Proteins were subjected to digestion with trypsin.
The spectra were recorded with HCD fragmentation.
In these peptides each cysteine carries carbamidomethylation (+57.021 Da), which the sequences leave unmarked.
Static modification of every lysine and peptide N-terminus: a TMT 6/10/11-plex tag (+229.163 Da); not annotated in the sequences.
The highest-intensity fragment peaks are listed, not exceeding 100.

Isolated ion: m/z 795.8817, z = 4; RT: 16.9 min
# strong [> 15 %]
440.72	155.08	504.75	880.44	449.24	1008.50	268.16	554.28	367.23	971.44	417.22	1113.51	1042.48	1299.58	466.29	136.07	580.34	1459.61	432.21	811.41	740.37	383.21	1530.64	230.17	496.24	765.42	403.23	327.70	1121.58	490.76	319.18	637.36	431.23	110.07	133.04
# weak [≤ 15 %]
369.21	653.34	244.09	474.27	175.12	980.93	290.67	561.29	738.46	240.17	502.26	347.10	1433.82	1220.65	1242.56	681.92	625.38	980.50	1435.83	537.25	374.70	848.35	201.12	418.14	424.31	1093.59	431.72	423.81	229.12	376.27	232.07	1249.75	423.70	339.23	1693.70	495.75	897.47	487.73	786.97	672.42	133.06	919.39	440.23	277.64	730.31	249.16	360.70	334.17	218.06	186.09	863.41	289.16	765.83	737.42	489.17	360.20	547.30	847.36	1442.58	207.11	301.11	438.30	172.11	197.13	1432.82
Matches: {"HVNGQDQIVPGLYACGEAACASVHGANR": "confident"}
Molecular formula: C130[13C]4H211N42[15N]O43S2 | Calculated mass: 3179.5192 Da | Precursor mass error: -6.8 ppm | Share of listed intensity explained: 80% | Observed mass: 3179.498 Da
Assigned peaks: y1+ 175.12, y2+ 289.16, y3+ 360.20, y4+ 417.22, y5+ 554.28, y5++ 277.64, y6+ 653.34, y7+ 740.37, y8+ 811.41, y9+ 971.44, y10+ 1042.48, y11+ 1113.51, y12+ 1242.56, y13+ 1299.58, y14+ 1459.61, y14++ 730.31, y15+ 1530.64, y15++ 765.83, y16+ 1693.70, y16++ 847.36, y19++ 980.93, b1+ 367.23, b2+ 466.29, b3+ 580.34, b3++ 290.67, b4+ 637.36, b4++ 319.18, b5+ 765.42, b5++ 383.21, b6+ 880.44, b6++ 440.72, b7+ 1008.50, b7++ 504.75, b8+ 1121.58, b8++ 561.29, b9+ 1220.65, y5-NH3+ 537.25, y14-NH3+ 1442.58, b5-NH3++ 374.70, b6-NH3+ 863.41, b6-H2O++ 431.72, b6-NH3++ 432.21, b7-H2O++ 495.75, b7-NH3++ 496.24, a1+ 339.23, a2+ 438.30, a5+ 737.42, a7+ 980.50, a8+ 1093.59, internal-PG 155.08, internal-GQ 186.09, internal-VP 197.13, internal-CG 218.06, internal-AC 232.07, internal-QD 244.09, internal-PGL 268.16, internal-GQD 301.11, internal-GLY 334.17, internal-CGE 347.10, internal-ACGE 418.14, internal-PGLY 431.23, internal-PGLYA 502.26, immonium H 110.07, immonium C(cam) 133.04, immonium Y 136.07, intact tag 230.17